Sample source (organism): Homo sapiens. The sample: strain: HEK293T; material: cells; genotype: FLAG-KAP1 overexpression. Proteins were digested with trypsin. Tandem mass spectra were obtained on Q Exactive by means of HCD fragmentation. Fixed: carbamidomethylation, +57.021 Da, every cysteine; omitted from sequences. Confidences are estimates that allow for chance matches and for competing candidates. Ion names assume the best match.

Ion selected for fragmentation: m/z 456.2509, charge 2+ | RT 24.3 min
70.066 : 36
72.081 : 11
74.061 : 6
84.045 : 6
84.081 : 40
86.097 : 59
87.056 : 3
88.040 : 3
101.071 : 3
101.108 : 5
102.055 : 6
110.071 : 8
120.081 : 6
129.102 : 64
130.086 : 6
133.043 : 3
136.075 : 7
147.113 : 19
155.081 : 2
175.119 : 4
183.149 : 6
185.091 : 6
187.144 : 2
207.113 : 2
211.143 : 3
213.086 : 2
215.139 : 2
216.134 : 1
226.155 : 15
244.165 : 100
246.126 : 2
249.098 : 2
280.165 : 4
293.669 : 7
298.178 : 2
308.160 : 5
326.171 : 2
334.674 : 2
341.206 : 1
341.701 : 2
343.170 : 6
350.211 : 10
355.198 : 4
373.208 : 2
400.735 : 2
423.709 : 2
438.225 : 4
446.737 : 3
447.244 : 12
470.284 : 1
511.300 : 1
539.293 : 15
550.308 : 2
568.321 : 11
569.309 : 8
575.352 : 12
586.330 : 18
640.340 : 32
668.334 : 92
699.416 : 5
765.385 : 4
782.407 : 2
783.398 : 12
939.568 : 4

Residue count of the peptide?
8 residues in total.

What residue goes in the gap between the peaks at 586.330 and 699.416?
That is a gap of 113.086, so it matches leucine or isoleucine (L/I) (residue mass 113.084).

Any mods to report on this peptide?
Yes. Reportable: cyclisation to pyroglutamate on the N-terminus.

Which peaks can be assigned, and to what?
147.113 y1
244.165 y2
373.208 y3
586.330 y5
293.669 y5^2
699.416 y6
350.211 y6^2
400.735 y7^2
213.086 b2
326.171 b3
539.293 b5
668.334 b6
334.674 b6^2
765.385 b7
129.102 y1-18
130.086 y1-17
226.155 y2-18
355.198 y3-18
511.300 y4-18
568.321 y5-18
569.309 y5-17
341.206 y6-18^2
341.701 y6-17^2
308.160 b3-18
84.045 a1
185.091 a2
298.178 a3
640.340 a6
447.244 p-18^2
187.144 internal TL-28
215.139 internal TL
343.170 internal GRE
70.066 imm P
74.061 imm T
84.081 imm K-17
86.097 imm L/I
101.071 imm Q
101.108 imm K
102.055 imm E

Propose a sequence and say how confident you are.
1. [Gln->pyro-Glu]-QTLGREPK (99%)

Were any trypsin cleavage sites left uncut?
1 found, after R5.

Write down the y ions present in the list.
y1, y2, y3, y5, y6 and y7.

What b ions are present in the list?
b2, b3, b5, b6 and b7.

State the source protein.
BTB/POZ domain-containing protein KCTD2 (KCTD2, Q14681), residues 88 to 95.